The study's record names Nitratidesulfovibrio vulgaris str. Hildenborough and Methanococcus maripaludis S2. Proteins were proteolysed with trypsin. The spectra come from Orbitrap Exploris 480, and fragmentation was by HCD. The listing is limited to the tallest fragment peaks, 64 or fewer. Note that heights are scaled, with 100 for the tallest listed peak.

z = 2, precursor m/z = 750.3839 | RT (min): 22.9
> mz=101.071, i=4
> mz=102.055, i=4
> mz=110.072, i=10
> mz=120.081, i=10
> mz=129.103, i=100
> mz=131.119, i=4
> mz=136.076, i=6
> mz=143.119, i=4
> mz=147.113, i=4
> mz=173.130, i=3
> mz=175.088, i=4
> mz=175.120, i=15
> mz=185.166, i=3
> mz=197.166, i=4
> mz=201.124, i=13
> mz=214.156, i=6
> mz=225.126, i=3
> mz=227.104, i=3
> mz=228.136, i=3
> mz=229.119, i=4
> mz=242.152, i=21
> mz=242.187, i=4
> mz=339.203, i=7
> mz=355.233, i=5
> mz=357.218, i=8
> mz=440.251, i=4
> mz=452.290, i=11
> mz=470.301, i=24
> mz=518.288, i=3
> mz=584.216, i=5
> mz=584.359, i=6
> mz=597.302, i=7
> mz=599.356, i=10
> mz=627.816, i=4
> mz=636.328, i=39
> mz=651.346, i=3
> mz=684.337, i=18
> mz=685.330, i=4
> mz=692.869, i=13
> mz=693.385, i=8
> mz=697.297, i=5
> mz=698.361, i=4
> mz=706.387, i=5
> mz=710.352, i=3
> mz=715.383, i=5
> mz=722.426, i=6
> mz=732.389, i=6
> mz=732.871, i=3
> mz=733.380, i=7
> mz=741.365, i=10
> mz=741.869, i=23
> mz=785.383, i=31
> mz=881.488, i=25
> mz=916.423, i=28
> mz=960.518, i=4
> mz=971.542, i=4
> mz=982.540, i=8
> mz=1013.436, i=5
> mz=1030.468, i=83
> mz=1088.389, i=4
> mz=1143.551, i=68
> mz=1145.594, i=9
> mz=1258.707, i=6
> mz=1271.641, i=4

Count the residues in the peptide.
Number of residues: 13.

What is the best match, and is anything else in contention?
1) DLKLNMTSGTYTR	firm, 99%

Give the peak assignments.
136.076 Imm-Y, 175.120 y_1, 201.124 a_2, 228.136 int LN, 229.119 b_2, 242.187 int LK, 339.203 b_3-18, 357.218 b_3, 452.290 b_4-18, 470.301 b_4, 597.302 y_5, 627.816 y_11-17^2, 636.328 y_11^2, 684.337 y_6, 692.869 y_12^2, 698.361 b_6-17, 715.383 b_6, 741.869 p-17^2, 785.383 y_7, 916.423 y_8, 1013.436 y_9-17, 1030.468 y_9, 1143.551 y_10, 1271.641 y_11

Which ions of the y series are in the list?
y1, y5, y6, y7, y8, y9, y10, y11 and y12.

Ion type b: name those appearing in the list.
b2, b3, b4 and b6.

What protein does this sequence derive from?
Type-2 serine--tRNA ligase (serS, O30520, Methanococcus maripaludis), residues 57 to 69.

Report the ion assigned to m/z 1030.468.
m/z 1030.468 is identified as y_9, representing the last 9 residues (NMTSGTYTR), charge 1+.